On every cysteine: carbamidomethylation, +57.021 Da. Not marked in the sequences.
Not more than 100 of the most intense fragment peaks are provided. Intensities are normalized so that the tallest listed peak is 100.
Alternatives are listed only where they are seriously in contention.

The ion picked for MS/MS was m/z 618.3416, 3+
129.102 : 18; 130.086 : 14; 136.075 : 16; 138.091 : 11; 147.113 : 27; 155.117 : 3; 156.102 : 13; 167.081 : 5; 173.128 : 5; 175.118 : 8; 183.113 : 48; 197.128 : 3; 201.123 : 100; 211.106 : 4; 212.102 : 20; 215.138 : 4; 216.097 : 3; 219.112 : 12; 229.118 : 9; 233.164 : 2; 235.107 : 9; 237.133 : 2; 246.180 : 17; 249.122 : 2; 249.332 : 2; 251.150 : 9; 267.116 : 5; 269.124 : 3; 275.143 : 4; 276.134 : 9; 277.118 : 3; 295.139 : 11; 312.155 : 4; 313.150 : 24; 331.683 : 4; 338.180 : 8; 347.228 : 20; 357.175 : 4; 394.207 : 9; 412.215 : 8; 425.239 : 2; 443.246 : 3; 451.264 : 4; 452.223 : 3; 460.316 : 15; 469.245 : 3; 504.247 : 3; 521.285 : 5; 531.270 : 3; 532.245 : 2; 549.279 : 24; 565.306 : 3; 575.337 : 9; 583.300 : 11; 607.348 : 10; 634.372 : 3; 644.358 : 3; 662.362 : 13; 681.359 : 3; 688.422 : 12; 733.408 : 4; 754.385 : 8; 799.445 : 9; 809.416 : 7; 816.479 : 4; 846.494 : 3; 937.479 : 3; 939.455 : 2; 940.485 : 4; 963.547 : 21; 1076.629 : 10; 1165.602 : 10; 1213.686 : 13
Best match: EVPNTVHLFQLDITVK
Confidence: 99%
Alternative assignments: none
Modifications: none
Theoretical neutral mass: 1852.0094 Da
Precursor error: -3.5 ppm
Bond coverage: 11 of 15
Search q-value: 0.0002
Protein match: NADH dehydrogenase [ubiquinone] 1 alpha subcomplex subunit 6 (NDUFA6, A0ABI7ZHZ0)
Protein's organism: Felis catus
Neutral mass: 1852.003 Da
Stretches of unproven order: E1-V2, P3-V6
Fragment matches: 147.11 = y1 +K; 246.18 = y2 +V; 347.23 = y3 +T; 460.32 = y4 +I; 575.34 = y5 +D; 688.42 = y6 +L; 816.48 = y7 +Q; 963.55 = y8 +F; 1076.63 = y9 +L; 1213.69 = y10 +H; 607.35 = y10++; 229.12 = b2 +EV; 1165.60 = b10; 583.30 = b10++; 129.10 = y1-H2O; 130.09 = y1-NH3; 799.45 = y7-NH3; 211.11 = b2-H2O; 201.12 = a2; 197.13 = int VP; 212.10 = int PN; 215.14 = int IT; 216.10 = int NT; 237.13 = int VH; 251.15 = int HL; 276.13 = int FQ; 295.14 = int PNT-H2O; 313.15 = int PNT; 338.18 = int TVH; 357.18 = int QLD; 412.22 = int VPNT; 443.25 = int LDIT; 451.26 = int TVHL; 452.22 = int NTVH; 504.25 = int FQLD; 549.28 = int PNTVH; 662.36 = int PNTVHL

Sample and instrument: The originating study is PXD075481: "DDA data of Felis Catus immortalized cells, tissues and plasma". This sample is of Felis catus origin. Experimental condition: material: brain tissue; health: healthy. Digestion of the proteins employed trypsin. Run on Q Exactive HF, fragmented with HCD.